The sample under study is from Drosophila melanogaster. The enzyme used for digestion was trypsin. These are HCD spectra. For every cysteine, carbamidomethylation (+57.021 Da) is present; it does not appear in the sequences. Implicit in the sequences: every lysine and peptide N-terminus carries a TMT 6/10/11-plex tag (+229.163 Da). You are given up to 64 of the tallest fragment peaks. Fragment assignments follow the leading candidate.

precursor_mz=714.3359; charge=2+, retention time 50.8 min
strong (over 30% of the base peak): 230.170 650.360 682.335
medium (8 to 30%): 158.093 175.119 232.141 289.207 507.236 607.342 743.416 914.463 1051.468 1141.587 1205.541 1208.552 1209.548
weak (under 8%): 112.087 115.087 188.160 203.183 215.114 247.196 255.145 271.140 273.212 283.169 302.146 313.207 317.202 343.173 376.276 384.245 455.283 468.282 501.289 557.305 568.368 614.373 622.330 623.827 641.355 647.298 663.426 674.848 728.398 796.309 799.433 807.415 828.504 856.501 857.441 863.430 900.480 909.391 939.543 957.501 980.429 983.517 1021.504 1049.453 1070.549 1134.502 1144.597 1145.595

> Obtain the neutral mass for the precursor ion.
It comes to 1426.657 Da, via (m/z − 1.00728) × 2.

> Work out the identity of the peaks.
175.119 = y1 +R, 232.141 = y2 +G, 507.236 = y5 +GMS, 796.309 = y7 +CE, 909.391 = y8 +L, 980.429 = y9 +A, 1051.468 = y10 +A, 158.093 = y1-NH3, 215.114 = y2-NH3, 302.146 = y3-NH3, 384.245 = b2-CH4SO, 455.283 = b3-CH4SO, 568.368 = b4-CH4SO, 728.398 = b5-CH4SO, 857.441 = b6-CH4SO, 914.463 = b7-CH4SO, 682.335 = precursor-CH4SO^2, 112.087 = immonium R-NH3, 230.170 = whole tag

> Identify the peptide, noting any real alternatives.
M[+15.9949]AALCEGMSGR [0.99]

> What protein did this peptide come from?
ATPase family AAA domain-containing protein 3A homolog (bor, Q9VEX6), residues 524 to 534.

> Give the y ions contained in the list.
y1, y2, y5, y7, y8, y9 and y10.

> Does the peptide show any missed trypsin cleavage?
It has none.